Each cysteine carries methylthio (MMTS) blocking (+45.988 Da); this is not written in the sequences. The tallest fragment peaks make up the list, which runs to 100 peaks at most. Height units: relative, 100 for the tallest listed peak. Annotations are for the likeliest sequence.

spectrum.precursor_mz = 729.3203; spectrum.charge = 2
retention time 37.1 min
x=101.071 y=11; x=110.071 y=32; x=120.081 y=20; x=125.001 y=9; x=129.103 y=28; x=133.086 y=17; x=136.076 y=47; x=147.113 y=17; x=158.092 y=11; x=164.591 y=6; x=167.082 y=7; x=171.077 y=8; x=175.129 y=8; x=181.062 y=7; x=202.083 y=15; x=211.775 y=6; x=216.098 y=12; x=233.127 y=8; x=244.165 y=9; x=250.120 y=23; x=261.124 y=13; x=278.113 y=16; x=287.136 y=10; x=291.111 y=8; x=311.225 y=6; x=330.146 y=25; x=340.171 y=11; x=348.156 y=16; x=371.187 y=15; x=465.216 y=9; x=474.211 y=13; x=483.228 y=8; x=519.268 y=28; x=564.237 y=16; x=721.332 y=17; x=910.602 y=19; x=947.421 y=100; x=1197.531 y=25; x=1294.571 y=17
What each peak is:
136.076: immonium Y
158.092: y1-NH3
233.127: a2
261.124: b2
330.146: b3-H2O
348.156: b3
465.216: y8-H2O 2+
474.211: y8 2+
519.268: y4
721.332: y6
947.421: y8
1197.531: y10
1294.571: y11
Best hit: YPSYPESN[Deamidated]GTWR, probability 98%
Modified residues: deamidation on N8
Formula: C66H88N16O22
Calculated mass: 1456.6259 Da
Precursor error: +0.1 ppm
Matched intensity: 49%
Bonds covered: 6 of 11
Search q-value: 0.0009

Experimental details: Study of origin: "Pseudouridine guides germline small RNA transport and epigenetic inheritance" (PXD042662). Organism: Arabidopsis thaliana. The peptides come from proteins digested with trypsin. Mass spectrometer: Orbitrap Exploris 480.